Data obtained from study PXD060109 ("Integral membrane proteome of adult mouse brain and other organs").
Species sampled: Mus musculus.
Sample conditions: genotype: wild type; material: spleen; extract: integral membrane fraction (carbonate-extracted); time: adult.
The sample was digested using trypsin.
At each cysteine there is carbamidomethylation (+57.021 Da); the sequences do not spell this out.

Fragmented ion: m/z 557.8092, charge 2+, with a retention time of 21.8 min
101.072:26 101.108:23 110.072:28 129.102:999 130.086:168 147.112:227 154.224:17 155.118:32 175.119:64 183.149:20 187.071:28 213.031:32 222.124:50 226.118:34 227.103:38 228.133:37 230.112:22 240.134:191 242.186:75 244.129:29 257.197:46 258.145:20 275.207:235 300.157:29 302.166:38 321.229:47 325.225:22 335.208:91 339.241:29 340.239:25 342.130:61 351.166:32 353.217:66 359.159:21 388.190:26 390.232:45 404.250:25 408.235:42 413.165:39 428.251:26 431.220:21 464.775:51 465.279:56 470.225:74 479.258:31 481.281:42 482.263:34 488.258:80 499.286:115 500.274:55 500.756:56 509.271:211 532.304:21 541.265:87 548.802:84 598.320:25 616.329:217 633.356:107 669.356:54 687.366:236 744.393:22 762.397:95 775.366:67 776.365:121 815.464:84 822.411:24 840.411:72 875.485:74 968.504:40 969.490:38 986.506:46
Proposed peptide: ADIKAPEDKK
How sure: probable
Chemical formula: C48H83N13O17
Calculated monoisotopic mass: 1113.6030 Da
Bonds covered: 7 of 9
Order not shown by the fragments: A1-D2, P6-E7
Fragment ions: 101.108 imm(K), 129.102 y1-H2O, 130.086 y1-NH3, 147.112 y1, 187.071 b2, 257.197 y2-H2O, 275.207 y2, 300.157 b3, 342.130 int PED, 390.232 y3, 408.235 y7 2+, 413.165 int APED, 428.251 b4, 464.775 y8 2+, 465.279 y8 2+ isotope, 470.225 int PEDK, 481.281 b5-H2O, 482.263 b5-NH3, 499.286 b5, 548.802 parent-H2O 2+, 598.320 y5-H2O, 616.329 y5, 669.356 y6-H2O, 687.366 y6, 815.464 y7, 840.411 b8, 968.504 b9